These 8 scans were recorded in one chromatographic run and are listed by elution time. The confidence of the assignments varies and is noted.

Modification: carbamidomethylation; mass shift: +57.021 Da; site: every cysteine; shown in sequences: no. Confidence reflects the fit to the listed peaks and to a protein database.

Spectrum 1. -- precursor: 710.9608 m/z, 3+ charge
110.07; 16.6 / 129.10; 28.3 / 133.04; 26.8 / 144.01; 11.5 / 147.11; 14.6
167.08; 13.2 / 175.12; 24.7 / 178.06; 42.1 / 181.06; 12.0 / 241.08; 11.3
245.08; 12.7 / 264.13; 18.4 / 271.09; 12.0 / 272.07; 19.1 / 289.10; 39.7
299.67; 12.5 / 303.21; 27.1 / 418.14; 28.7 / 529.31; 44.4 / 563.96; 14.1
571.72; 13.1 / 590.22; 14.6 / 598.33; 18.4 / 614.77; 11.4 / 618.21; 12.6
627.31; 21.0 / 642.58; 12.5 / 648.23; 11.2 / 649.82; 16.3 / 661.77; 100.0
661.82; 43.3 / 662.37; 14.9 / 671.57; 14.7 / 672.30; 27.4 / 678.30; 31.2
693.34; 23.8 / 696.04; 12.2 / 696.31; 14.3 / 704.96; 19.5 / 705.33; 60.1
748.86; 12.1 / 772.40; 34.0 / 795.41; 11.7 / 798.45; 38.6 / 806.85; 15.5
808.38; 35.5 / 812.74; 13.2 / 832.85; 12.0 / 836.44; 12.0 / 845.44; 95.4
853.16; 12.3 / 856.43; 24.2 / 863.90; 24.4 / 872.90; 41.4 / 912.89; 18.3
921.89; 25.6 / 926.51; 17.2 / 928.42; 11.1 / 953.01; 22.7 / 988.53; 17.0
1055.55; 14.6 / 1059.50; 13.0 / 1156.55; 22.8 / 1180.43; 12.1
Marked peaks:
175.12 y1 +R
303.21 y2 +K
529.31 y4 +PE
696.31 y5 +S(+79.97)
806.85 y13^2
921.89 y15^2 +ET
289.10 b2 +CQ
418.14 b3 +E
648.23 b5 +TE
598.33 y5-H3PO4
299.67 y5-H3PO4^2
798.45 y7-H3PO4
926.51 y8-H3PO4
1055.55 y9-H3PO4
649.82 y11-H3PO4^2
693.34 y12-H3PO4^2
808.38 y14-H3PO4^2
872.90 y15-H3PO4^2
912.89 y15-H2O^2
271.09 b2-H2O
272.07 b2-NH3
133.04 a1
678.30 parent-H3PO4^3
704.96 parent-H2O^3
Match: CQETESNEEQSIS(+79.97)PEKR
Confidence: very strong
Theoretical neutral mass: 2129.8573 Da
Observed mass: 2129.861 Da

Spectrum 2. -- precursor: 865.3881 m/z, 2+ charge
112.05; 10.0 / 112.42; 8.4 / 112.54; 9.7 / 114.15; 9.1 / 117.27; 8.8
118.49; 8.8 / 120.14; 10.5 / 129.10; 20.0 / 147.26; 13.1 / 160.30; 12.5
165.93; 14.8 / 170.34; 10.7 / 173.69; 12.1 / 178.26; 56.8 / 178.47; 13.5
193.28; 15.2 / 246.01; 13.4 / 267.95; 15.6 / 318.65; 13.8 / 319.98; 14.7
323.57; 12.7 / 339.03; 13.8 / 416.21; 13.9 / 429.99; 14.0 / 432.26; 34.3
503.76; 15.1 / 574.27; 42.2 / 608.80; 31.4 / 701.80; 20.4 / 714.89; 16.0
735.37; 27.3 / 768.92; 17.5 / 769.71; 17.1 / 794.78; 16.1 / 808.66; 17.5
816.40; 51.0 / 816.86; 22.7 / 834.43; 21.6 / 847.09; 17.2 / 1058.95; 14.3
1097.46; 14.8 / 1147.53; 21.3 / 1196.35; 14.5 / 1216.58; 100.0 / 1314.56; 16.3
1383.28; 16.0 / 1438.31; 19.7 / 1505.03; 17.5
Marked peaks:
432.26 y3 +KER
735.37 y6 +STD
834.43 y7 +V
1314.56 y11
416.21 b4
1216.58 y11-H3PO4
608.80 y11-H3PO4^2
816.40 parent-H3PO4^2
Match: LSSQPS(+79.97)TDVSTDKER
Confidence: weak
Other possibilities: LSSQPST(+79.97)DVSTDKER - very weak
The doubt is over which residue is modified.
Observed mass: 1728.762 Da

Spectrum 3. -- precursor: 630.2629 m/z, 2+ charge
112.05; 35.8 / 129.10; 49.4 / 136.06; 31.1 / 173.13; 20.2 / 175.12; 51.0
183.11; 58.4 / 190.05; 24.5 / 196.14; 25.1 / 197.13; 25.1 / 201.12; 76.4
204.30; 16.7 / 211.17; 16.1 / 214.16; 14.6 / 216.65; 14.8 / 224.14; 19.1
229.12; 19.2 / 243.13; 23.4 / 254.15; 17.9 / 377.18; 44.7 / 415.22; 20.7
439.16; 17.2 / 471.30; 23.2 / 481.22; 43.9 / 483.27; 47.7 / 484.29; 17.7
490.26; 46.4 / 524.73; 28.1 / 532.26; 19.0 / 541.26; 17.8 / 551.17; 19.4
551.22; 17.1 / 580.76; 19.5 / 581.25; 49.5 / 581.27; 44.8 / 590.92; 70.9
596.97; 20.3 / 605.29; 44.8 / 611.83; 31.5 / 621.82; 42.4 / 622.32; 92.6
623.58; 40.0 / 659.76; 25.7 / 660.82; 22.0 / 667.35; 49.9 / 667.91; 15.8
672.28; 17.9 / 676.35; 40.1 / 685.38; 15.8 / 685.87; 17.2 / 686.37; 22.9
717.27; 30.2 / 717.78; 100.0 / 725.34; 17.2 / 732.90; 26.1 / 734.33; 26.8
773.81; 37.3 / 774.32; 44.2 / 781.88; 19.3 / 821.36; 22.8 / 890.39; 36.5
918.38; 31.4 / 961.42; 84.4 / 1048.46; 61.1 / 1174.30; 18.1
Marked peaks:
175.12 y1 +R
377.18 y3 +SD
490.26 y4 +I
605.29 y5 +D
734.33 y6 +E
821.36 y7 +S
201.12 b2 +LS
439.16 b4 +AS(+79.97)
890.39 y8-H3PO4
961.42 y9-H3PO4
481.22 y9-H3PO4^2
1048.46 y10-H3PO4
524.73 y10-H3PO4^2
183.11 b2-H2O
254.15 b3-H2O
672.28 b7-H3PO4
173.13 a2
581.27 parent-H3PO4^2
Match: LSAS(+79.97)SEDISDR
Confidence: strong
Theoretical neutral mass: 1258.5078 Da
Observed mass: 1258.511 Da

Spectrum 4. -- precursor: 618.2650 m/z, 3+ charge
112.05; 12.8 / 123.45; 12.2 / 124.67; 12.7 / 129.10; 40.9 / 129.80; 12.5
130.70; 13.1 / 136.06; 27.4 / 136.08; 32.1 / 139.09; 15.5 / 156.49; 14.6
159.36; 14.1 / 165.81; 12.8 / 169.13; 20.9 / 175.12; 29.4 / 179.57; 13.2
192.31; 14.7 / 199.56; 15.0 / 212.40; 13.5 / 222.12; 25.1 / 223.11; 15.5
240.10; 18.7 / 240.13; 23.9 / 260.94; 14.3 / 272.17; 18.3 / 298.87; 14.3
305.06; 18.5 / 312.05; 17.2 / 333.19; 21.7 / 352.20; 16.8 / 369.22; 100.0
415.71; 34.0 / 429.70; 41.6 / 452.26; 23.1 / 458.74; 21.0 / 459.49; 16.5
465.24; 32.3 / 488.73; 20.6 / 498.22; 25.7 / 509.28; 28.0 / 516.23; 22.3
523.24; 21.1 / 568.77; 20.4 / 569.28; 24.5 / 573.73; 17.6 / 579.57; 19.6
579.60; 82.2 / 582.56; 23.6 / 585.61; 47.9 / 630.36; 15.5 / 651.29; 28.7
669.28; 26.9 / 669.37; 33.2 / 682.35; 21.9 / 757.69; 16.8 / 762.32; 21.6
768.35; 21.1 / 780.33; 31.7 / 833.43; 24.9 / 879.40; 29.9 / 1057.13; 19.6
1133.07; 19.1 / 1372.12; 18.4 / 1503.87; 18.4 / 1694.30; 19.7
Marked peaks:
175.12 y1 +R
272.17 y2 +P
369.22 y3 +P
651.29 y5 +TT(+79.97)
780.33 y6 +E
879.40 y7 +V
488.73 y8^2 +P
669.28 y11^2 +PPS(+79.97)
516.23 b4
352.20 y3-NH3
452.26 y4-H3PO4
682.35 y6-H3PO4
762.32 y6-H2O
523.24 y9-H3PO4^2
240.13 b2-H2O
498.22 b4-H2O
585.61 parent-H3PO4^3
Match: EKEEPPS(+79.97)PVETT(+79.97)PPR
Confidence: very strong
Theoretical neutral mass: 1851.7693 Da
Observed mass: 1851.773 Da

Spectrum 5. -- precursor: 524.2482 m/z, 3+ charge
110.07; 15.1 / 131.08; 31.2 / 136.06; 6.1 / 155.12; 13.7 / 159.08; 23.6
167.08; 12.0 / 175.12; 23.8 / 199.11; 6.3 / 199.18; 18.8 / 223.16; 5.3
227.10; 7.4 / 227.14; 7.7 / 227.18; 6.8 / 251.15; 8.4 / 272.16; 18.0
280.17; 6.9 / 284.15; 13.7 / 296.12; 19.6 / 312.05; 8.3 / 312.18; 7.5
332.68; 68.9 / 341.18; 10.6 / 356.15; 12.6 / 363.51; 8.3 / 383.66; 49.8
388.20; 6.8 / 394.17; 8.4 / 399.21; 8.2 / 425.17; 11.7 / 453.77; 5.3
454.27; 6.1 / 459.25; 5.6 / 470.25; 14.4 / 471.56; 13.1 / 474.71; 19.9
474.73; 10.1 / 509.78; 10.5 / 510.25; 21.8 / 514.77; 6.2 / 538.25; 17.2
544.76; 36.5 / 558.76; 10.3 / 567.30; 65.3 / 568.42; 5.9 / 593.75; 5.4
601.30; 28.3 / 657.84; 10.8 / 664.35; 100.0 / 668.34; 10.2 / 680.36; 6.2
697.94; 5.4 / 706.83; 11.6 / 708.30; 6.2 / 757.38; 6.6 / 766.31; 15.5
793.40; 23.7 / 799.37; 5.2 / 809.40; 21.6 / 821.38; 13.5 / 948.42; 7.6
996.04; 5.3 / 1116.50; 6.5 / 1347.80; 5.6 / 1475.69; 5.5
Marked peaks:
175.12 y1 +R
312.18 y2 +H
399.21 y3 +S
470.25 y4 +A
567.30 y5 +P
284.15 y5^2
664.35 y6 +P
332.68 y6^2
793.40 y7 +E
510.25 y9^2 +PE
593.75 y10^2 +S(+79.97)
706.83 y12^2 +LL
471.56 y12^3
159.08 b2 +SA
272.16 b3 +L
388.20 y7-H2O^2
544.76 y10-H3PO4^2
601.30 y11-H3PO4^2
657.84 y12-H3PO4^2
454.27 b5-H3PO4
680.36 b7-H3PO4
809.40 b8-H3PO4
131.08 a2
199.11 int(PE-CO)
199.18 int(LL-CO)
227.10 int(PE)
227.18 int(LL)
356.15 int(PEE)
394.17 int(LLS(+79.97))
110.07 H immonium
Match: SALLS(+79.97)PEEPPASHR
Confidence: very strong
Theoretical neutral mass: 1569.7188 Da
Observed mass: 1569.723 Da

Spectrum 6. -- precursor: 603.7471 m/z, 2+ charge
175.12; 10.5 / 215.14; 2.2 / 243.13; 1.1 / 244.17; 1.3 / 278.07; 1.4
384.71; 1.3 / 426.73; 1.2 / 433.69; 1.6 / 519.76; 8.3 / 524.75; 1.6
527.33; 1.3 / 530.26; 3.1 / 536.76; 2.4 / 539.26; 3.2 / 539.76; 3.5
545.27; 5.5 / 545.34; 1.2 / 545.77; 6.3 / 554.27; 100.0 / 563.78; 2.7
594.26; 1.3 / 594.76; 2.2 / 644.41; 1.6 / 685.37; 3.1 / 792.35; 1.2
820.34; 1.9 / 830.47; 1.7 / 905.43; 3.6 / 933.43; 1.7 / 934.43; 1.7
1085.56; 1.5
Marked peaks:
244.17 y2 +PK
243.13 b2 +LE
685.37 y6-H3PO4
433.69 y7-H3PO4^2
215.14 a2
Match: LET(+79.97)PNT(+79.97)FPK
Confidence: strong
Theoretical neutral mass: 1205.4771 Da
Observed mass: 1205.480 Da

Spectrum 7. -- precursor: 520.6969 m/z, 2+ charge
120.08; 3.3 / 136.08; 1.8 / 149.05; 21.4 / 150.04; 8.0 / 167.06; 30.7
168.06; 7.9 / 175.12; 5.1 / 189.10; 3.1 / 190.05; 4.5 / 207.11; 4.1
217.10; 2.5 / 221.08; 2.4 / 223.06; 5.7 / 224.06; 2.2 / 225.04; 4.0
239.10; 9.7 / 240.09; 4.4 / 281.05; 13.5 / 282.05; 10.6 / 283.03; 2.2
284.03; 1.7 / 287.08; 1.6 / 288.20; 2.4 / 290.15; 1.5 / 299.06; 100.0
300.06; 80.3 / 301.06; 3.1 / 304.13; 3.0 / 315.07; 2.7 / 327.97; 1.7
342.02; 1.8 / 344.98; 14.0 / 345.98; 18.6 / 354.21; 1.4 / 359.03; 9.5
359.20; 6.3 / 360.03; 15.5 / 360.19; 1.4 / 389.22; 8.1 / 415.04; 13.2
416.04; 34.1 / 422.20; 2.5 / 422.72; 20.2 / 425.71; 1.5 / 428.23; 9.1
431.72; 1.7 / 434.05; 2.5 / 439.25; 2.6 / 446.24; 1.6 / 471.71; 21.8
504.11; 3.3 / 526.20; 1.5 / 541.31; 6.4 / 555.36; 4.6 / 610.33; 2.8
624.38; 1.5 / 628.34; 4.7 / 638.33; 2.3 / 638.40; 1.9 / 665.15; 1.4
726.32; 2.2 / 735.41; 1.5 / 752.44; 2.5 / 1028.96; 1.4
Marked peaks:
175.12 y1 +R
359.20 y3 +PS
526.20 y4 +S(+79.97)
726.32 y6 +SI
315.07 b2 +S(+79.97)F
428.23 y4-H3PO4
541.31 y5-H3PO4
628.34 y6-H3PO4
217.10 b2-H3PO4
304.13 b3-H3PO4
287.08 a2
471.71 parent-H3PO4^2
120.08 F immonium
Match: S(+79.97)FSIS(+79.97)PSR
Confidence: strong
Theoretical neutral mass: 1039.3777 Da
Observed mass: 1039.379 Da

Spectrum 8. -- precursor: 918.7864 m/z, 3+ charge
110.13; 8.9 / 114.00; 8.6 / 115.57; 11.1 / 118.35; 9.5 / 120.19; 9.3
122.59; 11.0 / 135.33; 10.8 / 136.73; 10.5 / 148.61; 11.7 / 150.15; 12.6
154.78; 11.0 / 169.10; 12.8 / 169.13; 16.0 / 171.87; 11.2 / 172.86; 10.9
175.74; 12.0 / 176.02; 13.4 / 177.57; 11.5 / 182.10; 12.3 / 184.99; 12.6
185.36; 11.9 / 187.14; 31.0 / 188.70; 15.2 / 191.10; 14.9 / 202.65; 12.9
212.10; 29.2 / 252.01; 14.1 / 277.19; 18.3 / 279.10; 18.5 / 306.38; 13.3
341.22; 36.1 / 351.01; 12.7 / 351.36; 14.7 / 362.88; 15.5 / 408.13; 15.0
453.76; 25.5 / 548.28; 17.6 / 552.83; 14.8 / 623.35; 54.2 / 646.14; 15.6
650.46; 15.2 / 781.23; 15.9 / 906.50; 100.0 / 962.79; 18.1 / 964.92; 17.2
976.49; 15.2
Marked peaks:
122.59 y2^2 +PK
341.22 y3 +P
623.35 y6 +PAN
906.50 y9 +PSV
453.76 y9^2
976.49 y19^2
279.10 b2 +YD
Match: YDIPATAATATS(+79.97)PTPNPVPSVPANPPK
Confidence: very weak
Other possibilities: YDIPATAATATSPT(+79.97)PNPVPSVPANPPK - very weak
The doubt is over which residue is modified.
Observed mass: 2753.337 Da

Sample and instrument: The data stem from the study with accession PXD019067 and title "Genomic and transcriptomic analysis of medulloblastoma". This one is from Mus musculus. The study asks how loss of the nuclear-envelope phosphatase CTDNEP1 drives MYC-amplified medulloblastoma. Label-free phosphoproteomics compared primary cerebellar neural progenitor cells from Ctdnep1 conditional knockout mice with control mice to find candidate CTDNEP1 substrates. Sample conditions: material: cerebellar neural progenitor cells (primary culture); extract: phosphopeptides. For digestion, trypsin was used. Instrument of acquisition: LTQ Orbitrap Elite.